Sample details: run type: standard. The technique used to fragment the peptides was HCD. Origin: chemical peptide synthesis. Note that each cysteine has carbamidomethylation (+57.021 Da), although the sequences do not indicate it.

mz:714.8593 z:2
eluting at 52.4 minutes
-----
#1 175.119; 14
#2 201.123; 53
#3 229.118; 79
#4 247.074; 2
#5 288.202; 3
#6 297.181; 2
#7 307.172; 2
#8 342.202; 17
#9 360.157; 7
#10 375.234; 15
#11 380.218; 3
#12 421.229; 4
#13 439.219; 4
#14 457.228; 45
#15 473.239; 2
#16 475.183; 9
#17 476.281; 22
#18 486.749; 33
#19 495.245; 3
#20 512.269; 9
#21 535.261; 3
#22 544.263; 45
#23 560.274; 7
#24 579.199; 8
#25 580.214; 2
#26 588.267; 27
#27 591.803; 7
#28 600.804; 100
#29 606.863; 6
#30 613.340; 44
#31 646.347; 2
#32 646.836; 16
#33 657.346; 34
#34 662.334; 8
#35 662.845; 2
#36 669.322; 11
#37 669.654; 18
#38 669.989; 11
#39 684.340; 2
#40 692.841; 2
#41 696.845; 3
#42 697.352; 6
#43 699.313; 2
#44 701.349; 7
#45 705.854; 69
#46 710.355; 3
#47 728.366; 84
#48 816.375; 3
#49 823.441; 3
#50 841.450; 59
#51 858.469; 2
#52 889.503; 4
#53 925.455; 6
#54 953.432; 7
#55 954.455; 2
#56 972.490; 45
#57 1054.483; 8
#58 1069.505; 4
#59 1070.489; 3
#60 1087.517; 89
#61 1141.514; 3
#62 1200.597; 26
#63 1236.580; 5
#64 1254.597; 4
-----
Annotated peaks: 175.12 y1, 288.20 y2, 375.23 y3, 476.28 y4, 613.34 y5, 728.37 y6, 841.45 y7, 421.23 y7^2, 972.49 y8, 486.75 y8^2, 1087.52 y9, 544.26 y9^2, 1200.60 y10, 600.80 y10^2, 657.35 y11^2, 229.12 b2, 342.20 b3, 457.23 b4, 588.27 b5, 701.35 b6, 816.38 b7, 953.43 b8, 1054.48 b9, 1141.51 b10, 1254.60 b11, 710.36 y6-H2O, 823.44 y7-H2O, 1069.51 y9-H2O, 1070.49 y9-NH3, 535.26 y9-H2O^2, 591.80 y10-H2O^2, 439.22 b4-H2O, 1236.58 b11-H2O, 201.12 a2, 560.27 a5, 705.85 prec-H2O^2, 247.07 DM internal, 360.16 LDM internal, 473.24 LLDM internal, 475.18 DMID internal
Candidate peptides:
- DLLDMIDHTSIR 99%
Modifications: none
Molecular formula: C60H101N17O21S
Matched intensity: 88%
Neutral mass: 1427.704 Da
Residues the ladder does not order: none